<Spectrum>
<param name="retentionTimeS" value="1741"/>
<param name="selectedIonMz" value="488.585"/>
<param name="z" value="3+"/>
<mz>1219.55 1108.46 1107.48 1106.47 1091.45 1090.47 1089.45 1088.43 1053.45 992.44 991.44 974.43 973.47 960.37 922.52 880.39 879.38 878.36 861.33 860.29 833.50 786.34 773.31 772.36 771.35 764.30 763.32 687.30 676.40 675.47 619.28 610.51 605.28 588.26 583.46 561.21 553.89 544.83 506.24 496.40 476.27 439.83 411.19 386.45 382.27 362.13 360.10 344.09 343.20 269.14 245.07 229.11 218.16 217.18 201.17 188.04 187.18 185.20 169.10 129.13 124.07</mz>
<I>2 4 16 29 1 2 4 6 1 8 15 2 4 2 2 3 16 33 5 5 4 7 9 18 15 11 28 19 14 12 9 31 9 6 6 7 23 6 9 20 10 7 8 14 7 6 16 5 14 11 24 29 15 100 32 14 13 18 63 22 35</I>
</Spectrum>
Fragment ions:
- 362.13: y(3)
- 476.27: y(4)
- 605.28: y(5)
- 763.32: y(7)
- 382.27: y(7) 2+
- 878.36: y(8)
- 439.83: y(8) 2+
- 991.44: y(9)
- 496.40: y(9) 2+
- 1106.47: y(10)
- 553.89: y(10) 2+
- 1219.55: y(11)
- 610.51: y(11) 2+
- 245.07: b(2)
- 129.13: y(1)-H2O
- 588.26: y(5)-NH3
- 860.29: y(8)-H2O
- 861.33: y(8)-NH3
- 973.47: y(9)-H2O
- 1088.43: y(10)-H2O
- 544.83: y(10)-H2O 2+
- 217.18: a(2)
- 764.30: y(7) isotope
- 879.38: y(8) isotope
- 974.43: y(9)-H2O isotope
- 992.44: y(9) isotope
- 1107.48: y(10) isotope
Potential peptides:
1. IMIDLDGTENKSK (99%)
Mods: none; Elemental formula: C61H106N16O23S; Intensity explained: 51%; Order not fixed by the main ion series: I1-M2, G7-T8, K11-K13

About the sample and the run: Digestion enzyme: trypsin. The peptide ions were fragmented by HCD; the mass spectrometer was Orbitrap Fusion. Fragment m/z values are accurate only to about 0.5.